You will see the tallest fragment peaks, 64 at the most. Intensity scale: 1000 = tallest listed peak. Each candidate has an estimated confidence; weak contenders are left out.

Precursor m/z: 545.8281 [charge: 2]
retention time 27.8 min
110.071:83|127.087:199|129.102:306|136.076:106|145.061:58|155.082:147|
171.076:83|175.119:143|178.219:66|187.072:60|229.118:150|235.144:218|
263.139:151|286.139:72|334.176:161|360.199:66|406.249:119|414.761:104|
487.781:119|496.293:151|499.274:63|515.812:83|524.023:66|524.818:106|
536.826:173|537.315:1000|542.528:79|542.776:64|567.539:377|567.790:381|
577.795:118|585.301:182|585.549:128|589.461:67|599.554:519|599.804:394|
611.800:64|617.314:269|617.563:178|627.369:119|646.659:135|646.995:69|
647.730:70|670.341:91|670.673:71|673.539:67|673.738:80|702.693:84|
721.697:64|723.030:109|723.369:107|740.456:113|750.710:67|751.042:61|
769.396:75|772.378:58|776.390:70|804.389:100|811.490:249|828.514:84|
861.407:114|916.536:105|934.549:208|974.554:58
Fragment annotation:
m/z 136.076: imm. Y
m/z 175.119: y1
m/z 235.144: a2
m/z 263.139: b2
m/z 334.176: b3
m/z 360.199: y3
m/z 406.249: y7-17(2+)
m/z 414.761: y7(2+)
m/z 487.781: y8-17(2+)
m/z 496.293: y8(2+)
m/z 499.274: y4-17
m/z 536.826: precursor-18(2+)
m/z 537.315: precursor-17(2+)
m/z 627.369: y5-17
m/z 740.456: y6-17
m/z 811.490: y7-17
m/z 828.514: y7
m/z 916.536: b8
m/z 974.554: y8-17
Best hit: VYALKRQGR (almost certain, 99%)
Modified residues: none | Chemical formula: C48H83N17O12 | Bond coverage: 5 of 8 | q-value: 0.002 | Organism: Homo sapiens | Measured neutral mass: 1089.642 Da | Residues whose order the peaks leave open: L4-R6, Q7-G8

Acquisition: Sample organism: Homo sapiens. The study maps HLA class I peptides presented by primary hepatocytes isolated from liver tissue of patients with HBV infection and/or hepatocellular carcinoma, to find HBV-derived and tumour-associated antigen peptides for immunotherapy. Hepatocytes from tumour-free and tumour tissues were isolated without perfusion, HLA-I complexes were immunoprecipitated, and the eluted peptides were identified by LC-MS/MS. Protease digestion: not performed. The instrument in this experiment was Orbitrap Fusion Lumos; ions were fragmented by HCD.